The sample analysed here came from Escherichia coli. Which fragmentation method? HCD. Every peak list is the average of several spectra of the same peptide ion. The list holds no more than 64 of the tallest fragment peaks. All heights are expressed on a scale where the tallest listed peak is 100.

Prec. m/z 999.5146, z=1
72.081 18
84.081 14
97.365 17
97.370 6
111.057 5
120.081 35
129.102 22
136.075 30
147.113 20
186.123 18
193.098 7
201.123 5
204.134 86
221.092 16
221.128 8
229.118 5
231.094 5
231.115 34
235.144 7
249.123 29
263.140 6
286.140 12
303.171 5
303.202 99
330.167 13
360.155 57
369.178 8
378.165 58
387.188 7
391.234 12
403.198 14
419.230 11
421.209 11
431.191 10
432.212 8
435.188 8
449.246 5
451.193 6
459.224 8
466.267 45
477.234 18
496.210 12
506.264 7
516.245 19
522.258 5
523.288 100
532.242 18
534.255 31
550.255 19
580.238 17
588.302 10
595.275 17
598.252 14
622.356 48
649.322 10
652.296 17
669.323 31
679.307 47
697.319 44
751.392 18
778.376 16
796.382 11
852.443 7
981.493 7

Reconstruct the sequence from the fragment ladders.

The precursor appears at m/z 999.5146 with charge 1+; its neutral mass is 998.507 Da.

y series read C-terminus first; origin at water plus a proton (19.018):
y1 147.113: +128.095 = K
y2 204.134: +57.021 = G
y3 303.202: +99.068 = V
y4 466.267: +163.065 = Y
y5 523.288: +57.021 = G
y6 622.356: +99.068 = V
y7 751.392: +129.036 = E
y8 852.443: +101.051 = T
Whole peptide (MH+) minus the last y ion: 147.07 = F

b series, reading in from the N-terminus, initial value a proton (1.007):
b2 249.123: +248.116 = a gap (could be F + T, in either order)
b3 378.165: +129.042 = E
b4 477.234: +99.069 = V
b5 534.255: +57.021 = G
b6 697.319: +163.064 = Y
b7 796.382: +99.063 = V
Taking water and the last b ion from MH+ leaves 185.12 = a gap (could be G + K, in either order)

This spectrum was matched to FTEVGYVGK, which has a computed mass of 998.507 Da.

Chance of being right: 99%
Assigned peaks: 72.08: Imm-V, 84.08: Imm-K-NH3, 120.08: Imm-F, 129.10: y1-H2O, 136.08: Imm-Y, 147.11: y1, 186.12: y2-H2O, 193.10: int GY-CO, 201.12: int EV-CO, 204.13: y2, 221.09: int GY, 221.13: a2, 229.12: int EV, 231.09: int TE, 235.14: int YV-CO, 249.12: b2, 263.14: int YV, 286.14: int EVG, 303.20: y3, 330.17: int TEV, 378.17: b3, 387.19: int TEVG, 419.23: int VGYV, 449.25: a4, 459.22: b4-H2O, 466.27: y4, 477.23: b4, 506.26: y5-NH3, 516.25: b5-H2O, 523.29: y5, 534.26: b5, 622.36: y6, 669.32: a6, 679.31: b6-H2O, 697.32: b6, 751.39: y7, 778.38: b7-H2O, 796.38: b7, 852.44: y8